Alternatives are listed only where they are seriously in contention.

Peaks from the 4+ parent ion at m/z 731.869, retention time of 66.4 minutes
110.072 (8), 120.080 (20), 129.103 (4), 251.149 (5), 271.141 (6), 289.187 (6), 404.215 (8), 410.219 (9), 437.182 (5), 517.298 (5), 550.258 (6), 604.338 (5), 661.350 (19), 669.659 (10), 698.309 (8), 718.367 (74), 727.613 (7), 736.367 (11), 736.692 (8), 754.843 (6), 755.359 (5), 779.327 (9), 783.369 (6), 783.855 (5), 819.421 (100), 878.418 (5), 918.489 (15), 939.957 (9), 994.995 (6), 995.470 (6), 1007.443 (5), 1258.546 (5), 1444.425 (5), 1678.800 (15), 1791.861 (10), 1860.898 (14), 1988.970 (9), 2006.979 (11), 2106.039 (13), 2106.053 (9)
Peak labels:
289.187  y3
404.215  y4
517.298  y5
604.338  y6
661.350  y7
718.367  y8
819.421  y9
410.219  y9^2+
918.489  y10
437.182  b4
550.258  b5
779.327  b7
878.418  b8
1007.443  b9
1258.546  b11
698.309  b12^2+
754.843  b13^2+
783.369  b14^2+
1678.800  b15
1791.861  b16
939.957  b17^2+
2006.979  b18
669.659  b18^3+
2106.039  b19
736.367  b20^3+
755.359  b21^3+
129.103  y1-18
1860.898  b17-18
1988.970  b18-18
994.995  b18-18^2+
995.470  b18-17^2+
727.613  parent-17^4+
251.149  internal HL
110.072  immonium H
Top hit: SPDHLNDVENHHLGILSQVTGGSLDAAK - 99%
PTMs: none | Matched intensity: 89% | Observed mass: 2923.447 Da

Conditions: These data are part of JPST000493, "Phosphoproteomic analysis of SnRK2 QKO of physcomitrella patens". The proteins were cleaved with trypsin. Spectra were acquired on TripleTOF 5600.